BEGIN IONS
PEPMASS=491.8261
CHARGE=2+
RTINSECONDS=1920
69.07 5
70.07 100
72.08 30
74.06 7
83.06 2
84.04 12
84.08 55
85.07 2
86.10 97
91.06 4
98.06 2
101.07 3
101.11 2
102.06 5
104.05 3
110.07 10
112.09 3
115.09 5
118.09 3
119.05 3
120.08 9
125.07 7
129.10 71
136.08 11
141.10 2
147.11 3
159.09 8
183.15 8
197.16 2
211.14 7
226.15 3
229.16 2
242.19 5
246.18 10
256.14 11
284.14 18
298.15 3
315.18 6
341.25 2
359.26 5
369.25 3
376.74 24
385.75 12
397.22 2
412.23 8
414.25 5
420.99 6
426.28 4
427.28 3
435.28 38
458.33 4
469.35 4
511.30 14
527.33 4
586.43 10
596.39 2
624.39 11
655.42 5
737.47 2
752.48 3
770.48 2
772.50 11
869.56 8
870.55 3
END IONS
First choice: IPWKVLKV
P(correct): 99%
PTMs: none | Molecular formula: C50H83N11O9 | Theoretical neutral mass: 981.6375 Da | Precursor error: +0.1 ppm | Cleavages seen: 7 of 7 | Organism: Homo sapiens | Residues whose order the peaks leave open: none
Identified fragments: 118.09 [y1], 246.18 [y2], 359.26 [y3], 458.33 [y4], 586.43 [y5], 772.50 [y6], 869.56 [y7], 435.28 [y7 2+], 211.14 [b2], 397.22 [b3], 624.39 [b5], 737.47 [b6], 229.16 [y2-NH3], 341.25 [y3-H2O], 183.15 [a2], 596.39 [a5], 242.19 [internal LK], 256.14 [internal PW-CO], 284.14 [internal PW], 315.18 [internal WK], 412.23 [internal PWK], 414.25 [internal WKV], 469.35 [internal KVLK], 511.30 [internal PWKV], 527.33 [internal WKVL], 752.48 [internal PWKVLK], 70.07 [immonium P], 72.08 [immonium V], 84.08 [immonium K-NH3], 86.10 [immonium L/I], 101.11 [immonium K], 159.09 [immonium W]

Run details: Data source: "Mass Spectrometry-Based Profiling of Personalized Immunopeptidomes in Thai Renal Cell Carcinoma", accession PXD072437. Sample: Homo sapiens. Conditions of this sample: material: kidney tumour tissue; clinical group: renal cell carcinoma; extract: HLA class I immunopeptides (W6/32 immunoprecipitation); fraction: 6. The peptides went into the measurement without being digested by a protease. The measurements were made on Q Exactive HF.